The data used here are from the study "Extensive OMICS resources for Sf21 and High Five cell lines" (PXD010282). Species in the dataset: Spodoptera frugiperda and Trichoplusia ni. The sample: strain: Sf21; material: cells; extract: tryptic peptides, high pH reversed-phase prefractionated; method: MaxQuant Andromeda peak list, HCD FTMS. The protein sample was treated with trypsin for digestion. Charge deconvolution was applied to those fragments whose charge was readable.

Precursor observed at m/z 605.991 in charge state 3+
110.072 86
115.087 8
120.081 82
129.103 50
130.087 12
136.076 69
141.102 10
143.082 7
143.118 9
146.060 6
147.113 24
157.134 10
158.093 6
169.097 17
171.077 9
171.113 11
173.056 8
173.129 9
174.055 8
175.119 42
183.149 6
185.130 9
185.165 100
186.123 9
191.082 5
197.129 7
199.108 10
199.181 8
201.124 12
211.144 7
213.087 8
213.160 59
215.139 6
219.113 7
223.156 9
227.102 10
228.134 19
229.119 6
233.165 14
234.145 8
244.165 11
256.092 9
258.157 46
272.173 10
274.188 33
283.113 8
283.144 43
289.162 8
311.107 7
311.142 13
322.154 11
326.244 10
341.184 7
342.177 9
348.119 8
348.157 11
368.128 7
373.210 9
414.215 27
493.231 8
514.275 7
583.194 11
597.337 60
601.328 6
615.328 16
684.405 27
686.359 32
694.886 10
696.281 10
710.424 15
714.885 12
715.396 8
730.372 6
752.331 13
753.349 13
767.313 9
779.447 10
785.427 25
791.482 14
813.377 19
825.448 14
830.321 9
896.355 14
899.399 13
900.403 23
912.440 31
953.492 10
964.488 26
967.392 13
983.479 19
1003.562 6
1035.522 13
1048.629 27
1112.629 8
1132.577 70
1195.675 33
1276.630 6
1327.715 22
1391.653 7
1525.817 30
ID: unidentified
Precursor neutral mass: 1814.951 Da